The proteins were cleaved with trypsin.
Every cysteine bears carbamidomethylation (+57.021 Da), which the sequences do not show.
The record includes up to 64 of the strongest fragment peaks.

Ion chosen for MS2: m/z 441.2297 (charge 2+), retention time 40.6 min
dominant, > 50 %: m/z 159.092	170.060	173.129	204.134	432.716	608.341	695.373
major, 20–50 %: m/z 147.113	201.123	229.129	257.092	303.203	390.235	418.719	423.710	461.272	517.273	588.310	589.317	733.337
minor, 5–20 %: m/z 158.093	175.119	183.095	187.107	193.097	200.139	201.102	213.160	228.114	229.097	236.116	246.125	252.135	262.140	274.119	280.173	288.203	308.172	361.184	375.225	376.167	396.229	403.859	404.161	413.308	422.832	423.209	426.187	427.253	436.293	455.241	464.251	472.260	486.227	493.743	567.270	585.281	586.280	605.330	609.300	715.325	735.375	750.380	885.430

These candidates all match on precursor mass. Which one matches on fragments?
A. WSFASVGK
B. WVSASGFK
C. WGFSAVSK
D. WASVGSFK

WSFASVGK (A). Matched ions (b and y): 8 for A, 2 for B, 2 for C and 2 for D.

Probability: 0.99
Annotated peaks:
* 147.113 = y1
* 159.092 = Imm-W
* 187.107 = y2-NH3
* 204.134 = y2
* 246.125 = a2
* 274.119 = b2
* 303.203 = y3
* 390.235 = y4
* 432.716 = precursor-NH3++
* 461.272 = y5
* 608.341 = y6
* 695.373 = y7